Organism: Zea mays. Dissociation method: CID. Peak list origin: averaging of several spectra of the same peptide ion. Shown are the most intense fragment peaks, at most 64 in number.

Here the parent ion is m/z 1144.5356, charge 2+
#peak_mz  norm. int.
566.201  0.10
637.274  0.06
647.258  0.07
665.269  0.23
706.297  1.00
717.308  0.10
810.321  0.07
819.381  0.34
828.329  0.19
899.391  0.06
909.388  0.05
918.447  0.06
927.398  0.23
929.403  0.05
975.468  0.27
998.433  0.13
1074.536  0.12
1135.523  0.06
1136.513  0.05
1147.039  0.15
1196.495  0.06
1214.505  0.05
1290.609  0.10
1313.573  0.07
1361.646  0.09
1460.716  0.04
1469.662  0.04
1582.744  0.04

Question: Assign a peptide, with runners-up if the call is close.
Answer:
- TSDDFVYVASEVGVIPMDESK | 99%

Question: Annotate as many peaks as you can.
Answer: y6 = 706.297 | y7 = 819.381 | y9 = 975.468 | b6 = 665.269 | b8 = 927.398 | b7 = 828.329 | b9 = 998.433 | y10 = 1074.536 | b5 = 566.201 | y12 = 1290.609 | y13 = 1361.646 | b7-18 = 810.321 | b6-18 = 647.258 | b12 = 1313.573 | y8 = 918.447 | b11-18 = 1196.495 | p-18^2 = 1135.523 | a6 = 637.274 | a8 = 899.391 | b8-18 = 909.388 | b11 = 1214.505 | b15 = 1582.744 | b14 = 1469.662 | y14 = 1460.716

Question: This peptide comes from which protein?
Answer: Ferredoxin-dependent glutamate synthase, chloroplastic (GLSF, P23225), residues 459 to 479.

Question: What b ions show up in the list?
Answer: b5, b6, b7, b8, b9, b11, b12, b14 and b15.